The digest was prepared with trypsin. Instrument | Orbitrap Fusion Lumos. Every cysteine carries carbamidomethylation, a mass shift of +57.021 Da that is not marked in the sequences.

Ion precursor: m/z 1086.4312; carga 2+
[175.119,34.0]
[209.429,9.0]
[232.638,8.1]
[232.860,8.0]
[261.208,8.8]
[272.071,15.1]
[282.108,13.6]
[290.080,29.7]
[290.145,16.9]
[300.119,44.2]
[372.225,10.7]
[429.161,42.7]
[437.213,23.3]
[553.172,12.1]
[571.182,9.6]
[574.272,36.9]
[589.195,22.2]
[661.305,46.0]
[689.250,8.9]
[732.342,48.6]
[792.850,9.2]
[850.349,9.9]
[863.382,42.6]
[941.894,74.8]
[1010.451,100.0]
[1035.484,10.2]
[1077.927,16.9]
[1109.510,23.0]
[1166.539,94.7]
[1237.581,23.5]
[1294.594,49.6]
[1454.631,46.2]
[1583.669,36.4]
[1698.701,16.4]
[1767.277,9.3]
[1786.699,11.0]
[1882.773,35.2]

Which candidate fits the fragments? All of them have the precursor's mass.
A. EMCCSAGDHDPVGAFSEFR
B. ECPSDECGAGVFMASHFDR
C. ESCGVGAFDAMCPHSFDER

B

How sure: 0.99
Fragment matches: 175.12 = y1, 272.07 = b2-H2O, 282.11 = int PSD-H2O, 290.08 = b2, 290.15 = y2, 300.12 = int PSD, 429.16 = int PSDE, 437.21 = y3, 571.18 = b5-H2O, 574.27 = y4, 589.20 = b5, 661.31 = y5, 732.34 = y6, 863.38 = y7, 941.89 = y17++, 1010.45 = y8, 1077.93 = prec-NH3++, 1109.51 = y9, 1166.54 = y10, 1237.58 = y11, 1294.59 = y12, 1454.63 = y13, 1583.67 = y14, 1698.70 = y15, 1882.77 = y17